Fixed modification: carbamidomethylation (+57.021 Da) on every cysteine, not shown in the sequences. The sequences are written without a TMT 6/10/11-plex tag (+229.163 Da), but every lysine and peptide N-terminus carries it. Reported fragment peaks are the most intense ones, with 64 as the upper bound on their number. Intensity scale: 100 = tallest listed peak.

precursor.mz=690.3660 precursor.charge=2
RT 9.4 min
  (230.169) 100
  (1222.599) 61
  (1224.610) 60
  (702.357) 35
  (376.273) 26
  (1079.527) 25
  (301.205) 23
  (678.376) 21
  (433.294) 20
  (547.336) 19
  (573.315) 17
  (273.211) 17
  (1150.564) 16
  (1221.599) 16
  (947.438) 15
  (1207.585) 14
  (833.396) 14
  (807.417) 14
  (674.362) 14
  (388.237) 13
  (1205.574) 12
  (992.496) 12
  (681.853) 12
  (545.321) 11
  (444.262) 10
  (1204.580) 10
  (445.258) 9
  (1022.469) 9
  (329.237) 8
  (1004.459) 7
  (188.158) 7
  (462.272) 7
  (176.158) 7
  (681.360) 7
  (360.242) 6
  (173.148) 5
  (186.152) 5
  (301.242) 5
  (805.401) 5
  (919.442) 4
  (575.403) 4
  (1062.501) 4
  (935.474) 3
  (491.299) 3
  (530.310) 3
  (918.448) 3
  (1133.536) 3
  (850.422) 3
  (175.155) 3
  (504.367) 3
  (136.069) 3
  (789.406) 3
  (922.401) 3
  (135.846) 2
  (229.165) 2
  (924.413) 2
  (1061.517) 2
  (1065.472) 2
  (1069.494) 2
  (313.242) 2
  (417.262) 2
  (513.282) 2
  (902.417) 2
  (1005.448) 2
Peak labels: 376.273 (y1) | 433.294 (y2) | 547.336 (y3) | 678.376 (y4) | 807.417 (y5) | 935.474 (y6) | 992.496 (y7) | 1079.527 (y8) | 301.205 (b1) | 388.237 (b2) | 445.258 (b3) | 573.315 (b4) | 702.357 (b5) | 833.396 (b6) | 947.438 (b7) | 1004.459 (b8) | 530.310 (y3-NH3) | 789.406 (y5-H2O) | 918.448 (y6-NH3) | 1061.517 (y8-H2O) | 1062.501 (y8-NH3) | 273.211 (a1) | 360.242 (a2) | 417.262 (a3) | 545.321 (a4) | 674.362 (a5) | 805.401 (a6) | 919.442 (a7) | 681.360 (precursor-H2O^2+) | 681.853 (precursor-NH3^2+) | 230.169 (cleaved tag)
Match: ASGQEMNGK, 99%
Mods: only the fixed ones
Chemical formula: C51[13C]8H100N14[15N]2O19S
Theoretical neutral mass: 1378.7280 Da
Precursor error: -7.7 ppm
Bond coverage: 8 of 8
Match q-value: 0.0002
Observed mass: 1378.717 Da
Residues whose order the peaks leave open: none

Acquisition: Proteins were proteolysed with trypsin. The data were collected using HCD fragmentation.